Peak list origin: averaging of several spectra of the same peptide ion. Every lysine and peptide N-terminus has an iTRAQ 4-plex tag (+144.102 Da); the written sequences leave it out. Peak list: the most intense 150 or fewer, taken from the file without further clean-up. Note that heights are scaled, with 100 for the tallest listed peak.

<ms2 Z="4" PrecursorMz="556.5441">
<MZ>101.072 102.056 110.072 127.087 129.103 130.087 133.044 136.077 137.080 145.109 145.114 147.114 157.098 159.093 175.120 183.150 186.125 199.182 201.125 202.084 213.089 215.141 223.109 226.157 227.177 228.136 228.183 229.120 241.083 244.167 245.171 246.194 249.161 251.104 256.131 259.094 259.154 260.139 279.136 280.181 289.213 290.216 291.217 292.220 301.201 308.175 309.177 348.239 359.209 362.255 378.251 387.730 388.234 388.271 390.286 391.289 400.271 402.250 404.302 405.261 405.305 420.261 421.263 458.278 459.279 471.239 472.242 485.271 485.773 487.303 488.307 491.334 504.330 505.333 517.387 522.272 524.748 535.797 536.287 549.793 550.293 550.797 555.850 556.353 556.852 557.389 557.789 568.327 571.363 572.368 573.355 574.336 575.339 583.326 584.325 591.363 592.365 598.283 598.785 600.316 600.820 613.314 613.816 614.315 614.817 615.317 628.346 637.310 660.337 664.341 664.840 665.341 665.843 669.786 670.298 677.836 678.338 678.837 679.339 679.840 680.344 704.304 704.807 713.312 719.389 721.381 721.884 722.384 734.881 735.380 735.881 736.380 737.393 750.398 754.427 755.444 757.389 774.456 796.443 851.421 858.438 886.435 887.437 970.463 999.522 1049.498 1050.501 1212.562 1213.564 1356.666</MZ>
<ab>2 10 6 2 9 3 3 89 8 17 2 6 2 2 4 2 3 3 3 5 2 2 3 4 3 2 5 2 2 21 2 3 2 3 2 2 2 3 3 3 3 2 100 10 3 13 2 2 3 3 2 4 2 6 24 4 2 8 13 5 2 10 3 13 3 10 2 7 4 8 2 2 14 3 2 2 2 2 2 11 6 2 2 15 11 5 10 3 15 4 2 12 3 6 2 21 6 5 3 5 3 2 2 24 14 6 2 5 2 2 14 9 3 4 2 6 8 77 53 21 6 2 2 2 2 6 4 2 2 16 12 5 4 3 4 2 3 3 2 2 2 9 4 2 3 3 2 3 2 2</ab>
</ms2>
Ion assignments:
ion	m/z
immonium E	102.056
immonium Y	136.077
immonium Y isotope	137.080
intact tag	145.109
internal SN	202.084
internal YS-CO	223.109
internal EE-H2O	241.083
internal YS	251.104
internal EE	259.094
a1+	280.181
y1+	291.217
y1+ isotope	292.220
b1+	308.175
b1+ isotope	309.177
y2+	390.286
y2+ isotope	391.289
internal EK	402.250
b2+	471.239
b2+ isotope	472.242
b5++	485.271
b5++ isotope	485.773
y3-NH3+	487.303
y3-NH3+ isotope	488.307
y3+	504.330
y3+ isotope	505.333
b6++	549.793
b6++ isotope	550.293
b6++ 2nd isotope	550.797
y4-H2O+	573.355
y4-NH3+	574.336
y4-NH3+ isotope	575.339
y4+	591.363
y4+ isotope	592.365
b7++	614.315
b7++ isotope	614.817
b7++ 2nd isotope	615.317
internal PEKE	628.346
internal EKEE	660.337
b8++	678.837
b8++ isotope	679.339
b8++ 2nd isotope	679.840
b8++ 3rd isotope	680.344
b9++	735.380
b9++ isotope	735.881
b9++ 2nd isotope	736.380
y5-NH3+	737.393
y5+	754.427
internal PEKEE	757.389
b11-H2O++	851.421
internal PEKEEE	886.435
internal PEKEEE isotope	887.437
b8+	1356.666
Potential peptides:
  YYPEKEEEIYSNVK (firm, 99%)
Modified residues: only the fixed ones; Chemical formula: C94[13C]9H155N20[15N]3O31; Theoretical neutral mass: 2222.1472 Da; Order not shown by the fragments: P3-K5

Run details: The sample originates from Plasmodium falciparum. Precursors were fragmented using HCD.